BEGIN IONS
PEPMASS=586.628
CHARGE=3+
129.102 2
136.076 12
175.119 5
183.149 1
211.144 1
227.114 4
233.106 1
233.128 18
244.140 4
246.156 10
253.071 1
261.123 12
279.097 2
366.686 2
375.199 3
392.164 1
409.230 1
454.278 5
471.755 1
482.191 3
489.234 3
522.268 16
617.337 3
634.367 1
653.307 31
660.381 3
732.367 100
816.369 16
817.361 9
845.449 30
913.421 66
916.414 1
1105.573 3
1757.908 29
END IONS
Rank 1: SRPLYDIPYMFEAR, very high, 99%
Modified residues: none; Elemental formula: C81H120N20O22S; Explained intensity: 87%; Cleavages seen: 11 of 13; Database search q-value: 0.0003; Precursor neutral mass: 1756.862 Da; Order taken from the database: S1-R2, P3-L4
Labelled peaks: 136.076 (Y immonium) | 175.119 (y1) | 183.149 (PL-CO internal) | 211.144 (PL internal) | 227.114 (b2-NH3) | 233.128 (PY-CO internal) | 244.140 (b2) | 246.156 (y2) | 261.123 (PY internal) | 279.097 (YD internal) | 366.686 (b6++) | 375.199 (y3) | 392.164 (PYM internal) | 454.278 (b4) | 471.755 (b8++) | 489.234 (PLYD internal) | 522.268 (y4) | 617.337 (b5) | 653.307 (y5) | 732.367 (b6) | 816.369 (y6) | 845.449 (b7) | 913.421 (y7) | 1105.573 (b9)

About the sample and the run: The sample derives from Nematostella vectensis. enzyme=trypsin. Spectrometer: Q Exactive. Processing: isotope clusters collapsed and converted to charge 1; other peaks left as measured.